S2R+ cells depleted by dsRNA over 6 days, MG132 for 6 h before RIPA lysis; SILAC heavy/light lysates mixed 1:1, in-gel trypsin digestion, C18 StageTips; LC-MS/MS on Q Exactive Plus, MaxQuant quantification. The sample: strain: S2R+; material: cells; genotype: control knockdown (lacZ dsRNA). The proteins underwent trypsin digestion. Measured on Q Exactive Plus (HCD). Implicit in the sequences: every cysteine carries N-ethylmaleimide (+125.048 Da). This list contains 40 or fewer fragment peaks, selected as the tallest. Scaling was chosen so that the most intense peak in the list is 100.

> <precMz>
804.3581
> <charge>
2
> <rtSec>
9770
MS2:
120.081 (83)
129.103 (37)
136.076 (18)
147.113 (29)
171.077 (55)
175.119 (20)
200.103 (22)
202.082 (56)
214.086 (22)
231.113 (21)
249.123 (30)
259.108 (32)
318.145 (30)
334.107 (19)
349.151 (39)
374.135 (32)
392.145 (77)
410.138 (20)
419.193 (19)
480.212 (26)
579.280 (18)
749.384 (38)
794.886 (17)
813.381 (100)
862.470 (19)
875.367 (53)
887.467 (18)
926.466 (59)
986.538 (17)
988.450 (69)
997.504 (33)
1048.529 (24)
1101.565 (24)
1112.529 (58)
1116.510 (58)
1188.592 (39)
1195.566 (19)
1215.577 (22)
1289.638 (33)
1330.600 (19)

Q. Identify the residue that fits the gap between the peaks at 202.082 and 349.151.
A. Here the gap is 147.069, a match for phenylalanine (F) with its residue mass of 147.068.

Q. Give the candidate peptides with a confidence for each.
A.
* SNFM[+15.9949]DAISFVM[+15.9949]GEK, confident

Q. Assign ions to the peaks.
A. 120.081: F immonium, 129.103: y1-H2O, 147.113: y1, 202.082: b2, 334.107: internal-M[+15.9949]DA, 349.151: b3, 410.138: internal-FM[+15.9949]D, 480.212: y4, 579.280: y5, 749.384: y7-CH4SO, 813.381: y7, 862.470: y8-CH4SO, 926.466: y8, 997.504: y9, 1048.529: y10-CH4SO, 1112.529: y10, 1195.566: y11-CH4SO